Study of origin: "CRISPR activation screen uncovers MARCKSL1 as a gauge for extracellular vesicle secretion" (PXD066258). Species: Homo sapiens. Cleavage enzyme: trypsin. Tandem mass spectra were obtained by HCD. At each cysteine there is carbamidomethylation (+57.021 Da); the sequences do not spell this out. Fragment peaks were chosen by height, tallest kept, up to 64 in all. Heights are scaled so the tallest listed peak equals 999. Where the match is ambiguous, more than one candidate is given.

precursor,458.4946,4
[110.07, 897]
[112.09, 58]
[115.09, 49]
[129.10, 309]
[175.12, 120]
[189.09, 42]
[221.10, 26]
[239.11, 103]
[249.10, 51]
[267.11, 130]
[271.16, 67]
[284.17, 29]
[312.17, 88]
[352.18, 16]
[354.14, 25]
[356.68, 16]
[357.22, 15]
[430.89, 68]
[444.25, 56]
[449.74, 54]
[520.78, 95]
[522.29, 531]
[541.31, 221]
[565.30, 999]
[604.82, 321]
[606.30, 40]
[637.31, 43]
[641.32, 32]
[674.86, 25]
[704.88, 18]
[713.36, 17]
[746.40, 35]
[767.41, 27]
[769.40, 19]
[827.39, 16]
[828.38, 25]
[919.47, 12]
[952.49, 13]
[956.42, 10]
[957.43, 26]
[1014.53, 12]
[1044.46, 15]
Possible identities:
- HESLRPAAGQSRPPTAR (0.99)
Mods: none
Molecular formula: C76H127N29O24
Mass error: -6.3 ppm
Share of listed intensity explained: 83%
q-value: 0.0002
Protein match: DCC-interacting protein 13-alpha (APPL1, Q9UKG1)
Protein's organism: Homo sapiens
Observed mass: 1829.949 Da
Order not shown by the fragments: L4-R5, P6-A7, A8-G9, Q10-R12, P14-A16
Peaks accounted for: 110.07 [imm(H)] | 112.09 [imm(R-NH3)] | 175.12 [y1] | 239.11 [a2] | 249.10 [b2-H2O] | 267.11 [b2] | 271.16 [y5++] | 312.17 [b5++] | 352.18 [b6-NH3++] | 354.14 [b3] | 357.22 [int. SLR] | 430.89 [b12+++] | 444.25 [y4] | 520.78 [y10++] | 522.29 [y15+++] | 541.31 [y5] | 565.30 [y16+++] | 604.82 [y12++] | 606.30 [b5-NH3] | 767.41 [y7-NH3] | 919.47 [b9] | 952.49 [y9-NH3]